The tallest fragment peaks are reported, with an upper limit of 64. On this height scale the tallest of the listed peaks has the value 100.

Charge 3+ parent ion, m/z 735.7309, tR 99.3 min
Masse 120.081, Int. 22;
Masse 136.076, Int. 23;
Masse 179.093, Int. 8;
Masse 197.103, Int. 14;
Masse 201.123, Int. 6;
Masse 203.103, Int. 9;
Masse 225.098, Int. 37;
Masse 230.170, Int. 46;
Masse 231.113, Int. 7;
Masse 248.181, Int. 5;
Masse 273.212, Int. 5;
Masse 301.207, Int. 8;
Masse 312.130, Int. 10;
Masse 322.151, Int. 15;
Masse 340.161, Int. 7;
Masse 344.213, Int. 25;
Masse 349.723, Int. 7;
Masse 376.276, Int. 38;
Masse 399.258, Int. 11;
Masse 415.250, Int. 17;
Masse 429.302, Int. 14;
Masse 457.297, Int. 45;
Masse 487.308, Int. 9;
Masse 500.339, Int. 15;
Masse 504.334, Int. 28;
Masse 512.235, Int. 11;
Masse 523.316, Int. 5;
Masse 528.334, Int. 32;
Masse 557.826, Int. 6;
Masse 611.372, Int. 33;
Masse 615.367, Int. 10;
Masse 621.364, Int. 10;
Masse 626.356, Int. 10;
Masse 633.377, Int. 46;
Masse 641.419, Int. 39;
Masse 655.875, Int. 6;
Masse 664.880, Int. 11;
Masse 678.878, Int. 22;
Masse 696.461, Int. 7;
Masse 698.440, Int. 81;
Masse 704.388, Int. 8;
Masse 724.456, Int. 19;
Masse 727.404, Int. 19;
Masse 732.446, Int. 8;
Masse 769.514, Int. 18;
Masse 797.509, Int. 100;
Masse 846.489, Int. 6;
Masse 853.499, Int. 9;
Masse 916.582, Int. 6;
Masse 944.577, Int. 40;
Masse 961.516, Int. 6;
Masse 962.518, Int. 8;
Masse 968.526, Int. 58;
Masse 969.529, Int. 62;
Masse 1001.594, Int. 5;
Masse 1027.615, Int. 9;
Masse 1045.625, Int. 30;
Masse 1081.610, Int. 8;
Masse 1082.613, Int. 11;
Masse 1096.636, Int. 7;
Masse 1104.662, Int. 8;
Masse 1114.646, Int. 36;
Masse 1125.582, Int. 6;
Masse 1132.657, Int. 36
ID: (+229.16)-NLPGLEDIYDNVEQK(+229.16) (99%)
PTMs: a TMT 6/10/11-plex tag on the N-terminus and a TMT 6/10/11-plex tag on K15
Formula: C92[13C]8H159N21[15N]2O32
Residues the ladder does not order: P3-G4
Explained peaks: 969.529 = b7 M+1, 968.526 = b7, 633.377 = y3, 230.170 = whole tag, 457.297 = b2, 376.276 = y1, 611.372 = b4, 504.334 = y2, 344.213 = b1, 136.076 = imm. Y, 724.456 = b5, 429.302 = a2, 512.235 = internal-PGLED, 1082.613 = b8 M+1, 615.367 = y3-H2O, 853.499 = b6, 487.308 = y2-NH3, 1081.610 = b8, 732.446 = y4, 962.518 = y6 M+1, 696.461 = a5, 961.516 = y6, 846.489 = y5

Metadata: This one is from Drosophila melanogaster. The sample: run type: fraction series; strain: w1118; material: thorax (skeletal muscle), male; mixed conditions: age 1 week and 8 weeks; fraction: 15. Protein cleavage by trypsin. Measured on Orbitrap Fusion (HCD).